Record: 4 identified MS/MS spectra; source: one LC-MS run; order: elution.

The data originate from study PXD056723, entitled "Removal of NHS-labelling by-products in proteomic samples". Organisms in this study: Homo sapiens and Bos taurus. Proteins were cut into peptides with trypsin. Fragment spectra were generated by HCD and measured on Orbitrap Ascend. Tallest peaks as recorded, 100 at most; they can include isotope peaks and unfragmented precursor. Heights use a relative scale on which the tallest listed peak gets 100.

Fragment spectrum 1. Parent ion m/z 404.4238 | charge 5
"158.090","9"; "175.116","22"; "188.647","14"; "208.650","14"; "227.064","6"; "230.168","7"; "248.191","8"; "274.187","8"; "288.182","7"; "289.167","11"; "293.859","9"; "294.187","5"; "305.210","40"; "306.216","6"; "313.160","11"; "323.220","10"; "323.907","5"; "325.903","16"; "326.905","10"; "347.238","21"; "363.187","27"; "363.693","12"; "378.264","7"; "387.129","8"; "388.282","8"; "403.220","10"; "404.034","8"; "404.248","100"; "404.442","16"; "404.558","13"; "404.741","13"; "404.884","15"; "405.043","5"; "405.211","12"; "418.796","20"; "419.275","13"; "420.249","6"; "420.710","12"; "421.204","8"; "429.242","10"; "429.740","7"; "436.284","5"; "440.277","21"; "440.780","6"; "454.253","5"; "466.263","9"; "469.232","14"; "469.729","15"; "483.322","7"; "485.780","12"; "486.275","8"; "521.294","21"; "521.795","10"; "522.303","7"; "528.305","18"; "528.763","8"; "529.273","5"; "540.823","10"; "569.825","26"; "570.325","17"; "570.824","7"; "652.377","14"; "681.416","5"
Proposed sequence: [+304.2071]-VK[+304.2071]EDPDGEHARR via the M+1 peak - secure
Labelled peaks: 158.090 [y(1)-NH3], 175.116 [y(1)], 313.160 [y(8)+++], 363.187 [y(6)++], 418.796 [b(2)++], 420.710 [y(7)++], 469.232 [y(8)++], 469.729 [y(8)++ M+1], 483.322 [b(3)++], 540.823 [b(4)++]

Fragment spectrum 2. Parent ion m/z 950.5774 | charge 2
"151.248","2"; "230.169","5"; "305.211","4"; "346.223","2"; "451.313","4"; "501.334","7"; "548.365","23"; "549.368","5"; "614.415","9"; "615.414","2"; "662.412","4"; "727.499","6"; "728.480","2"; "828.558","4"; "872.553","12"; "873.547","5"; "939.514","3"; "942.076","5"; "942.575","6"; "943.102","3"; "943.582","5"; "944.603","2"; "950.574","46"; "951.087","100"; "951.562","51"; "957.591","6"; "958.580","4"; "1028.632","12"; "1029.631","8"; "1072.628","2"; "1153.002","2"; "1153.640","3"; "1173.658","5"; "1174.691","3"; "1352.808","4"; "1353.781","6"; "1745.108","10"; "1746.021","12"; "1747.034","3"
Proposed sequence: [+304.2071]-PVLLTEAPLNPK[+304.2071] - secure
Labelled peaks: 305.211 [cleaved tag], 451.313 [y(1)], 501.334 [b(2)], 548.365 [y(2)], 549.368 [y(2) M+1], 614.415 [b(3)], 615.414 [b(3) M+1], 662.412 [y(3)], 727.499 [b(4)], 828.558 [b(5)], 872.553 [y(5)], 942.076 [p-NH3++], 942.575 [p-NH3++ M+1], 957.591 [b(6)], 1028.632 [b(7)], 1029.631 [b(7) M+1], 1072.628 [y(7)], 1173.658 [y(8)], 1352.808 [b(10)]

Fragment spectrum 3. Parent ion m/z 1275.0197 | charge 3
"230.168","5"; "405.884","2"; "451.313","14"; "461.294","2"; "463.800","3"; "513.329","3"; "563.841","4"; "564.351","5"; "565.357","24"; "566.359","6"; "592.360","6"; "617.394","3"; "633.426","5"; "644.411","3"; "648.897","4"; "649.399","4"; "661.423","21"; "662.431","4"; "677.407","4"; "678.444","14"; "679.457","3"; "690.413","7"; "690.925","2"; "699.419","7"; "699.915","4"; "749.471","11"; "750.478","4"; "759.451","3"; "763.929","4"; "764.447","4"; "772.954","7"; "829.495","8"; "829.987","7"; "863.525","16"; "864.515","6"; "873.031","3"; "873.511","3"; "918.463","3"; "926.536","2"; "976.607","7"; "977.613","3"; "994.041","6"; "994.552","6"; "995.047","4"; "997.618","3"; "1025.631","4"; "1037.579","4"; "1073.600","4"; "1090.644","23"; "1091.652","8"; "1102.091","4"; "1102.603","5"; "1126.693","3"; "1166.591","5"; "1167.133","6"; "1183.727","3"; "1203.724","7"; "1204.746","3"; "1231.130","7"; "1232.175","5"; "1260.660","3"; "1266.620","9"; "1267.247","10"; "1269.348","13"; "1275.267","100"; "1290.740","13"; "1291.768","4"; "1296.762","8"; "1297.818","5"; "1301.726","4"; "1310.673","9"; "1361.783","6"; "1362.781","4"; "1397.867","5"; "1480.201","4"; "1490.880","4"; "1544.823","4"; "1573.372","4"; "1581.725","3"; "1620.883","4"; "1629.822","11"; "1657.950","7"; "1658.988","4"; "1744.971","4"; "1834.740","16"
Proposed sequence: [+304.2071]-RTVPPAVTGITFLSGGQSEEEASINLNAINK[+304.2071] via the M+1 peak - secure
Labelled peaks: 451.313 [y(1)], 513.329 [b(7)++], 563.841 [b(8)++], 565.357 [y(2)], 566.359 [y(2) M+1], 592.360 [b(9)++], 633.426 [a(3)], 644.411 [b(3)-NH3], 648.897 [b(10)++], 649.399 [b(10)++ M+1], 661.423 [b(3)], 662.431 [b(3) M+1], 678.444 [y(3)], 690.413 [b(11)-H2O++], 690.925 [b(11)-NH3++], 699.419 [b(11)++], 699.915 [b(11)++ M+1], 749.471 [y(4)], 750.478 [y(4) M+1], 764.447 [b(12)-NH3++], 772.954 [b(12)++], 829.495 [b(13)++], 863.525 [y(5)], 864.515 [b(14)-NH3++], 873.031 [b(14)++], 918.463 [y(14)++], 976.607 [y(6)], 977.613 [y(6) M+1], 994.041 [b(17)++], 1025.631 [b(7)], 1037.579 [b(18)++], 1073.600 [y(7)-NH3], 1090.644 [y(7)], 1091.652 [y(7) M+1], 1102.091 [b(19)++], 1126.693 [b(8)], 1183.727 [b(9)], 1203.724 [y(8)], 1231.130 [b(21)++], 1290.740 [y(9)], 1296.762 [b(10)], 1361.783 [y(10)], 1362.781 [y(10) M+1], 1397.867 [b(11)], 1620.883 [b(29)-NH3++], 1657.950 [b(13)]

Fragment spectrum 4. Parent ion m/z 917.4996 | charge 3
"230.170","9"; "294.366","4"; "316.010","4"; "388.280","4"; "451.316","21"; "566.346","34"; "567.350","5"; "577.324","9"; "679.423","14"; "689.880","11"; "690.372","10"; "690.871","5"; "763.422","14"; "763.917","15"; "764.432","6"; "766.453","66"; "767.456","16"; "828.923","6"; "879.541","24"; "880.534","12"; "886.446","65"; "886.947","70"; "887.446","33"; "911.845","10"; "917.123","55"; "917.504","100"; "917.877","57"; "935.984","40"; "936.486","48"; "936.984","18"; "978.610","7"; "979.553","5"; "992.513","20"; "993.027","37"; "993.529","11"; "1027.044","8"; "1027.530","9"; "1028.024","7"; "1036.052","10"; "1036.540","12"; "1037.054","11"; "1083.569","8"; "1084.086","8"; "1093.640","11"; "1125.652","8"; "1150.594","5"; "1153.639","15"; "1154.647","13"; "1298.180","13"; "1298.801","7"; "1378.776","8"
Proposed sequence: [+304.2071]-VRTDITYPAGFMDVISIDK[+304.2071] via the M+1 peak - secure
Labelled peaks: 451.316 [y(1)], 566.346 [y(2)], 567.350 [y(2) M+1], 577.324 [b(7)++], 679.423 [y(3)], 689.880 [b(10)++], 763.422 [b(11)++], 763.917 [b(11)++ M+1], 766.453 [y(4)], 767.456 [y(4) M+1], 828.923 [b(12)++], 879.541 [y(5)], 886.446 [b(13)++], 886.947 [b(13)++ M+1], 887.446 [b(13)++ M+2], 935.984 [b(14)++], 936.486 [b(14)++ M+1], 936.984 [b(14)++ M+2], 978.610 [y(6)], 992.513 [b(15)++], 1027.044 [b(16)-H2O++], 1027.530 [b(16)-NH3++], 1028.024 [b(16)-NH3++ M+1], 1036.052 [b(16)++], 1036.540 [y(16)-NH3++], 1083.569 [b(17)-H2O++], 1084.086 [b(17)-NH3++], 1093.640 [y(7)], 1125.652 [a(7)], 1153.639 [b(7)], 1154.647 [b(7) M+1], 1378.776 [b(10)]